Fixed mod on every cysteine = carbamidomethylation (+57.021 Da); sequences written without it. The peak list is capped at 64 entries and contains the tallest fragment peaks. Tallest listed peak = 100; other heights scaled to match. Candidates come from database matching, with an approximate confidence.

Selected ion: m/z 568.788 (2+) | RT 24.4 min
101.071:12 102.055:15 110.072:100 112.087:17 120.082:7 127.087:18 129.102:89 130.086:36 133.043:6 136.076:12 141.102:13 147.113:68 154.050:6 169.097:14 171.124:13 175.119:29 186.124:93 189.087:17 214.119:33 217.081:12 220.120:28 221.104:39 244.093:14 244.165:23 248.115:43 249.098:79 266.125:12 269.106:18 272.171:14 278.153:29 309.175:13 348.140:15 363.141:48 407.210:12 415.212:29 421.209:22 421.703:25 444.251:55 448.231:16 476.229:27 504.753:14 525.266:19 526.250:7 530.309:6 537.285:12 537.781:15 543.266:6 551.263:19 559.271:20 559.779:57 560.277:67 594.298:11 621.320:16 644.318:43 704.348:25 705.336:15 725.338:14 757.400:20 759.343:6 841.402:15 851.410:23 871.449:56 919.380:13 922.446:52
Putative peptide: QHNITQHMK, 0.99
Mods: none
Calculated monoisotopic mass: 1135.5557 Da
Protein match: Intraflagellar transport protein 46 homolog (IFT46, Q9NQC8)
Protein's organism: Homo sapiens
Residues the ladder does not order: none
What each peak is: a1 (101.071); imm(H) (110.072); y1-H2O (129.102); y1-NH3 (130.086); y1 (147.113); b2-H2O (248.115); b2-NH3 (249.098); b2 (266.125); internal-HM (269.106); y2 (278.153); b3-NH3 (363.141); y3 (415.212); b7-H2O++ (421.209); b7-NH3++ (421.703); b4-NH3 (476.229); y8++ (504.753); y4 (543.266); precursor-H2O++ (559.779); precursor-NH3++ (560.277); b5 (594.298); y5 (644.318); b6-H2O (704.348); b6-NH3 (705.336); y6 (757.400); b7-H2O (841.402); y7 (871.449)

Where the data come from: Taxonomy: Homo sapiens. Experimental condition: material: cell line; strain: KURAMOCHI. The proteins were cleaved with trypsin. Fragmentation was carried out by HCD.